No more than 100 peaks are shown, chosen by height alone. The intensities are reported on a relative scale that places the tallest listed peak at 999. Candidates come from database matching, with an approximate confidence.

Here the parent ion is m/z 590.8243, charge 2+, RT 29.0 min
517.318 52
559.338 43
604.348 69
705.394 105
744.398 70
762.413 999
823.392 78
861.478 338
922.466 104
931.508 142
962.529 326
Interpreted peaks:
ion	m/z
y4	517.32
y5 +S	604.35
y6 +T	705.39
y7 +G	762.41
y8 +V	861.48
y9 +T	962.53
y7-H2O	744.40
Possible peptides:
  AFTVGTSQTIR, probability 99%
Mods: none
Elemental formula: C51H85N15O17
Calculated monoisotopic mass: 1179.6248 Da
Precursor error: +7.8 ppm
Intensity explained: 84%
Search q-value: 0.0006
Residues the ladder does not order: A1-F2, Q8-R11

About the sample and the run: The biological source of the sample is Arabidopsis thaliana. Recorded for this sample: strain: Col-0; time: 2.5 weeks growth; medium: soil, 16 hour photoperiod. The peptides result from digestion with trypsin. Instrument: Q Exactive.